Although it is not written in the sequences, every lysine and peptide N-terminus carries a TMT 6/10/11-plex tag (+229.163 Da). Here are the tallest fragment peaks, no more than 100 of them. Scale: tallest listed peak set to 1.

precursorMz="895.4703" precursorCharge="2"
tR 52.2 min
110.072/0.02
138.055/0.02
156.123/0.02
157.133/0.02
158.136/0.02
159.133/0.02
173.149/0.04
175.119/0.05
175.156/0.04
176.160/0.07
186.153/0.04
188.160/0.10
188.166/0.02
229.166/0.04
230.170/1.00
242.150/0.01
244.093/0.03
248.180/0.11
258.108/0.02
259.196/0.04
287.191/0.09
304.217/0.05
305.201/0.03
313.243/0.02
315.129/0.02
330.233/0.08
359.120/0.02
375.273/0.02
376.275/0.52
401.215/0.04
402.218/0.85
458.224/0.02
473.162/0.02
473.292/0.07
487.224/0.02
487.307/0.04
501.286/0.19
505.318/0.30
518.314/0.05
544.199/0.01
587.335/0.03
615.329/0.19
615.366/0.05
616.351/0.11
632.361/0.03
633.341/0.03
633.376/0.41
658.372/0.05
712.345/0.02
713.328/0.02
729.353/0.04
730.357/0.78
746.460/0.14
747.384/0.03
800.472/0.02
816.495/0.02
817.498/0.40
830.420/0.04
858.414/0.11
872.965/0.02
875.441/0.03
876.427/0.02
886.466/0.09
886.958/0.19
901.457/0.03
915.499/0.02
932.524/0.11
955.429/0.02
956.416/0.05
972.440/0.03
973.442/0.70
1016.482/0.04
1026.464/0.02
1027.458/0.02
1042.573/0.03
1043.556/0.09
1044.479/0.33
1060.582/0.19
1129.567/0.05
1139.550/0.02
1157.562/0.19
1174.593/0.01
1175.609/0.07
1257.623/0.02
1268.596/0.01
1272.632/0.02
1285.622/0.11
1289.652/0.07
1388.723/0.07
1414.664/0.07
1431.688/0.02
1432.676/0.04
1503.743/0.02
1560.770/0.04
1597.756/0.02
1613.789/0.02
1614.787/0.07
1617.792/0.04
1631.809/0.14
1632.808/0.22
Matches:
#1 GDVNDQDAIQEK - confident
Mods: only the fixed ones
Calculated monoisotopic mass: 1788.9260 Da
Mass error: +0.1 ppm
Bond coverage: 11 of 11
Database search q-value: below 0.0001
Taxon: Equus caballus
Stretches of unproven order: none
Ion assignments: y1 at 376.28, y2 at 505.32, y3 at 633.38, y4 at 746.46, y5 at 817.50, y6 at 932.52, y7 at 1060.58, y8 at 1175.61, y9 at 1289.65, y10 at 1388.72, y11 at 1503.74, b1 at 287.19, b2 at 402.22, b3 at 501.29, b4 at 615.33, b5 at 730.36, b6 at 858.41, b7 at 973.44, b8 at 1044.48, b9 at 1157.56, b10 at 1285.62, b11 at 1414.66, y2-H2O at 487.31, y3-H2O at 615.37, y3-NH3 at 616.35, y5-NH3 at 800.47, y6-NH3 at 915.50, y7-H2O at 1042.57, y7-NH3 at 1043.56, y9-NH3 at 1272.63, b5-H2O at 712.35, b5-NH3 at 713.33, b7-H2O at 955.43, b7-NH3 at 956.42, b8-H2O at 1026.46, b8-NH3 at 1027.46, b9-H2O at 1139.55, b10-NH3 at 1268.60, a1 at 259.20, a3 at 473.29, a4 at 587.34, a6 at 830.42, a8 at 1016.48, a9 at 1129.57, a10 at 1257.62, precursor-H2O++ at 886.47, precursor-NH3++ at 886.96, int IQ at 242.15, int DQ at 244.09, int QE at 258.11, int QDA at 315.13, int DQD at 359.12, int NDQD at 473.16, whole tag at 230.17

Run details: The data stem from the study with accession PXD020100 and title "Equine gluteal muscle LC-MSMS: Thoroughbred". Species: Equus caballus. Conditions of this sample: strain: Thoroughbred; material: gluteus medius muscle; mixed groups: 5 RER-susceptible and 5 control horses in one TMT11 multiplex. Protease for the digest: trypsin. Measured on Q Exactive HF.